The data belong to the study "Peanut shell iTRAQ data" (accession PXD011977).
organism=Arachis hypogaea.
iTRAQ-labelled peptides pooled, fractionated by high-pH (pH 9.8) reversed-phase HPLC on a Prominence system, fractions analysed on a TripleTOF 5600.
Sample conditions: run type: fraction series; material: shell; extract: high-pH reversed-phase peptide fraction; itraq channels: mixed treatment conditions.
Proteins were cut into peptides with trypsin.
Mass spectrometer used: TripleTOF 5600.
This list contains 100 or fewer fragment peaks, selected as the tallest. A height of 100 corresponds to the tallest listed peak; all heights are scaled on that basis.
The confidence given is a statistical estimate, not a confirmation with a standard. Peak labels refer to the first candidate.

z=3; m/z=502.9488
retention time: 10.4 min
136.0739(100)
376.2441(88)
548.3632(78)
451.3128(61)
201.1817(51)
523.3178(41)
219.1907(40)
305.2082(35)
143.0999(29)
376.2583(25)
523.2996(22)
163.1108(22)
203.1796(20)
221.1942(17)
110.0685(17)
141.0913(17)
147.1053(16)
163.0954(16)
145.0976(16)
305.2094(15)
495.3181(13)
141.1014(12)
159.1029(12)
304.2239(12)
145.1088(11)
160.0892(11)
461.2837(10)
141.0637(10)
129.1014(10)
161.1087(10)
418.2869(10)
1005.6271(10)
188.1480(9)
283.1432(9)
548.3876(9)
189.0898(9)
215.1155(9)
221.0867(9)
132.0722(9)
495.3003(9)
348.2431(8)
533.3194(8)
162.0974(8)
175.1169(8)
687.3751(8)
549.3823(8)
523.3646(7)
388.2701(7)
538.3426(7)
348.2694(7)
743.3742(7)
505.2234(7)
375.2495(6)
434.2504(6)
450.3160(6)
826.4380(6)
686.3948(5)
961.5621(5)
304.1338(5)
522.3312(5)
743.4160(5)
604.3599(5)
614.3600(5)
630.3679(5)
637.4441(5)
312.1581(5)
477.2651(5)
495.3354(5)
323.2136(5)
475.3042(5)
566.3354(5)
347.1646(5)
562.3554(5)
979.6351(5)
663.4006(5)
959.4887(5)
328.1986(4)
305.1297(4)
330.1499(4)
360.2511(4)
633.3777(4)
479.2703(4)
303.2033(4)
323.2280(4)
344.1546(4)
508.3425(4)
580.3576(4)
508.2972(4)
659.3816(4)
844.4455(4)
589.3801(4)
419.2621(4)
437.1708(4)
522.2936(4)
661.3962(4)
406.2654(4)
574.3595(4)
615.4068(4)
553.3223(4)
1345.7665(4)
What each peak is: y1 = 451.3128, y2 = 548.3632, y3 = 663.4006, b1 = 376.2441, b2 = 523.3178, b3 = 686.3948, b4 = 743.4160, b5 = 844.4455, b6 = 959.4887, b5-18 = 826.4380, a2 = 495.3181, Imm-Y = 136.0739
Possible sequences:
1) [iTRAQ8plex]-AFYGTDPK[iTRAQ8plex], very strong
PTMs: an iTRAQ 8-plex tag on the N-terminus and an iTRAQ 8-plex tag on K8; Chemical formula: C56[13C]14H107N15[15N]2O19; Monoisotopic mass: 1505.8340 Da; Error: -6.2 ppm; Matched intensity: 33%; Backbone bonds with an ion: 7 of 7; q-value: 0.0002; Neutral mass: 1505.825 Da; Residues whose order the peaks leave open: none